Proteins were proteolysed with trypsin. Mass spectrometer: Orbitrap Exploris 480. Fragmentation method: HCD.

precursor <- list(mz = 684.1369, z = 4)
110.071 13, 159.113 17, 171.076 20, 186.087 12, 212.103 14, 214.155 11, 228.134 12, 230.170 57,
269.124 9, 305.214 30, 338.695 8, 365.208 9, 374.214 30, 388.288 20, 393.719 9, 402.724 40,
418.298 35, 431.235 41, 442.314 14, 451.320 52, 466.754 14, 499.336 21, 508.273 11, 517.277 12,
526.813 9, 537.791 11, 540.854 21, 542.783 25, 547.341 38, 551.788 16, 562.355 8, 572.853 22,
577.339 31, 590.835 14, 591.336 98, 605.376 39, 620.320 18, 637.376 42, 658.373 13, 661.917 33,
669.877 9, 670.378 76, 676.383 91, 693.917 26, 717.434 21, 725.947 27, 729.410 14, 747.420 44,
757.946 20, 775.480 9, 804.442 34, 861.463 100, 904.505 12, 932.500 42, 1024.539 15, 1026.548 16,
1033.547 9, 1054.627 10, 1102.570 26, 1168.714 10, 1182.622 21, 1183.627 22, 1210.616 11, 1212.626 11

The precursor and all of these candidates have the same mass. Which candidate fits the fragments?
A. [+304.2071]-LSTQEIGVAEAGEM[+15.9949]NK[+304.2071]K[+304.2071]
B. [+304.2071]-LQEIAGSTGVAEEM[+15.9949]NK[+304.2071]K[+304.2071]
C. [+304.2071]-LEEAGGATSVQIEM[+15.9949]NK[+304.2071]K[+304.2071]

Best fit: C
A count of matched b and y ions gives 6 for A, 6 for B and 15 for C.

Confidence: 99%
Marked peaks: {"451.320": "y1", "442.314": "y2^2", "499.336": "y3^2", "572.853": "y4^2", "637.376": "y5^2", "693.917": "y6^2", "757.946": "y7^2", "418.298": "b1", "547.341": "b2", "676.383": "b3", "747.420": "b4", "804.442": "b5", "861.463": "b6", "932.500": "b7", "1033.547": "b8", "540.854": "y4-64^2", "605.376": "y5-64^2", "661.917": "y6-64^2", "725.947": "y7-64^2", "658.373": "b3-18", "729.410": "b4-18", "1102.570": "b9-18", "904.505": "a7", "186.087": "int(AGG)", "305.214": "intact tag"}